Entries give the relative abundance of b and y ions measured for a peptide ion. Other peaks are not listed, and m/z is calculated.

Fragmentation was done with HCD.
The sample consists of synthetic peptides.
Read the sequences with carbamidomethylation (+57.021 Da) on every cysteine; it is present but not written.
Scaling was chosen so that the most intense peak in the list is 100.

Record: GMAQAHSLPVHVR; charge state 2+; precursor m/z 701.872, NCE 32
175.12 25 y1
189.07 23 b2
260.11 20 b3
274.19 12 y2
388.16 8 b4
411.25 15 y3
459.20 10 b5
472.77 33 y8(2+)
508.29 11 y9(2+)
510.31 3 y4
565.28 3 b11(2+)
572.32 5 y10(2+)
596.26 22 b6
607.37 93 y5
607.84 18 y11(2+)
614.82 2 b12(2+)
673.36 3 y12(2+)
683.29 16 b7
720.45 39 y6
796.38 13 b8
807.48 100 y7
944.54 83 y8
992.50 5 b10
1015.58 49 y9
1129.56 3 b11
1143.64 7 y10
1214.68 5 y11
1228.63 4 b12

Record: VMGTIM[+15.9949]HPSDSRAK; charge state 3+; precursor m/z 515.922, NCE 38
147.11 6 y1
218.15 3 y2
231.12 7 b2
380.70 6 y7(2+)
449.23 10 y8(2+)
461.28 42 y4
522.75 6 y9(2+)
543.24 3 b10(2+)
576.31 2 y5
579.29 4 y10(2+)
658.32 16 y12(2+)
663.34 9 y6
723.85 6 y13(2+)
760.39 100 y7
897.45 22 y8
1044.49 3 y9

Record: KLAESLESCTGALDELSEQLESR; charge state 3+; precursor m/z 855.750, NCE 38
175.12 28 y1
242.19 4 b2
262.15 48 y2
313.22 5 b3
391.19 20 y3
442.27 9 b4
504.28 24 y4
529.30 9 b5
588.78 4 b11(2+)
632.34 33 y5
642.38 15 b6
761.38 29 y6
771.42 23 b7
848.41 100 y7
858.46 9 b8
961.49 39 y8
1018.49 5 b9
1090.54 23 y9
1119.54 5 b10
1176.56 9 b11
1205.56 40 y10
1247.59 18 b12
1318.65 14 y11
1360.68 3 b13
1446.71 4 y13

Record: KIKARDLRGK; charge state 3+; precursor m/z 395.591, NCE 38
147.11 12 y1
408.25 57 y7(2+)
472.29 61 y8(2+)
473.32 41 y4
528.84 100 y9(2+)